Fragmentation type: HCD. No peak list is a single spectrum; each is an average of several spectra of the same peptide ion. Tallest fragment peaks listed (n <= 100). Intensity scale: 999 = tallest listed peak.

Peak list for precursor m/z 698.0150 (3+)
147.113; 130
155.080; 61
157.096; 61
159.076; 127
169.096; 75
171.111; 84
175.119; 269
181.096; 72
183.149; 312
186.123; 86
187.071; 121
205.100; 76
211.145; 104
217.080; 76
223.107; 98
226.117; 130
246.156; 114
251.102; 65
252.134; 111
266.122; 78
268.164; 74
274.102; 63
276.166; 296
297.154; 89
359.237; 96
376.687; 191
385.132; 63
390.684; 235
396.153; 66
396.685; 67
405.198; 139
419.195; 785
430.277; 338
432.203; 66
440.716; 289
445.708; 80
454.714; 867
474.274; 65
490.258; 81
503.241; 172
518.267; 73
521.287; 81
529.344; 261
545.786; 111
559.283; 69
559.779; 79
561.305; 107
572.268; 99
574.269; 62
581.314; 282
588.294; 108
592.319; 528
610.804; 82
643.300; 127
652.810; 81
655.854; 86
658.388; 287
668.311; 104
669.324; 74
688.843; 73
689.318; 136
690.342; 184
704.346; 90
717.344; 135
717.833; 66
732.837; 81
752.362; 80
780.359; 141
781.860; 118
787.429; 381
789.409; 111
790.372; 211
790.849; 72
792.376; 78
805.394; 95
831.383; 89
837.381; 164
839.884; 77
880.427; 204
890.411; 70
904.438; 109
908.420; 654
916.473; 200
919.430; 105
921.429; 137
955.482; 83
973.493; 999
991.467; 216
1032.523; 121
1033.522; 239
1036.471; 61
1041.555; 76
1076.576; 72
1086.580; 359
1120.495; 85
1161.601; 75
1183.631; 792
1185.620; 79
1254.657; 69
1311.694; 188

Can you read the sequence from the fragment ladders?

The precursor has m/z 698.0150 and charge 3+, which gives a neutral mass of 2091.023 Da.

y fragments, read from the C-terminus, starting with one water and one proton (19.018):
y1 175.119: +156.101 = R
y2 246.156: +71.037 = A
y3 359.237: +113.081 = L/I
y4 430.277: +71.040 = A
y5 529.344: +99.067 = V
y6 658.388: +129.044 = E
y7 787.429: +129.041 = E
y8 916.473: +129.044 = E
y9 973.493: +57.020 = G
y10 1086.580: +113.087 = L/I
y11 1183.631: +97.051 = P
y12 1254.657: +71.026 = A
y13 1311.694: +57.037 = G
End of the y ladder to MH+: 780.34 = a gap (residues unknown)

What the steps support is <gap 780.34>GAPLGEEEVALAR; they leave the rest open. Leu and Ile weigh the same, so both are written L.

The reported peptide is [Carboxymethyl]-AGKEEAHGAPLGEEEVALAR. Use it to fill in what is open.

780.34: [Carboxymethyl]-AGKEEAH, 780.340 by calculation
The whole peptide comes to 2091.023 Da, against 2091.023 measured.

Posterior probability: 0.99
Peak identities: 159.08 a2, 175.12 y1, 187.07 b2, 226.12 int(GAP), 246.16 y2, 266.12 int(AHG), 268.16 int(PLG), 297.15 b3-18, 359.24 y3, 430.28 y4, 529.34 y5, 592.32 y11^2, 658.39 y6, 717.83 b14^2, 787.43 y7, 880.43 y17-18^2, 916.47 y8, 955.48 y9-18, 973.49 y9, 1086.58 y10, 1183.63 y11, 1254.66 y12, 1311.69 y13